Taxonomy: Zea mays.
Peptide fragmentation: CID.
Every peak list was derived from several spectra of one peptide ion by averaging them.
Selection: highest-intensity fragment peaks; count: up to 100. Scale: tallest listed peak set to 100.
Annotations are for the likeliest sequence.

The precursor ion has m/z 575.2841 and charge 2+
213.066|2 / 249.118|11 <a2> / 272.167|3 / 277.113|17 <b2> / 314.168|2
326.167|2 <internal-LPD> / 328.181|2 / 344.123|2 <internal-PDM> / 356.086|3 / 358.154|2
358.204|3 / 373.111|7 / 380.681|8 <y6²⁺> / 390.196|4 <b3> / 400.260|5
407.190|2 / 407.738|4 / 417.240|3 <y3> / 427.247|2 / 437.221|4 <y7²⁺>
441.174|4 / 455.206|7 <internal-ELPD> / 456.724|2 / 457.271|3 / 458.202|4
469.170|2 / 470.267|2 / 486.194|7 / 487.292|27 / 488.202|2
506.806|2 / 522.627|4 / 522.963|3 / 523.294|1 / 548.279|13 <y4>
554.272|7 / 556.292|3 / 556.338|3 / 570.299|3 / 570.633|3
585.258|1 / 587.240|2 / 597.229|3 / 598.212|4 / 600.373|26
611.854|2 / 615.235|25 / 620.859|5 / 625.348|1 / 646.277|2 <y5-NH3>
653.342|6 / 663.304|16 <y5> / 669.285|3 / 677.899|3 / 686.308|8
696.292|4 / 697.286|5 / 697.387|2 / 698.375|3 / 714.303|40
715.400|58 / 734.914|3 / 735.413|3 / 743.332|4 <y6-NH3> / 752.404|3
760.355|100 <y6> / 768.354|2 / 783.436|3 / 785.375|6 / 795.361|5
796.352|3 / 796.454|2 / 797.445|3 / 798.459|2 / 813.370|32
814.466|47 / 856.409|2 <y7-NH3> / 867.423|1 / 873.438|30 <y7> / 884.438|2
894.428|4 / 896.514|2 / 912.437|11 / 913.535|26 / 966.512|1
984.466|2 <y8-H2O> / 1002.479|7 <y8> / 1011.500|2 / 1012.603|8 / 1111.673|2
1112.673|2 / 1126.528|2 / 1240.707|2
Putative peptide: FELPDMIER
Conf.: 99%
Alternatives: none in contention
Modifications: none | Elemental formula: C51H80N12O16S | Share of listed intensity explained: 32% | Backbone bonds with an ion: 6 of 8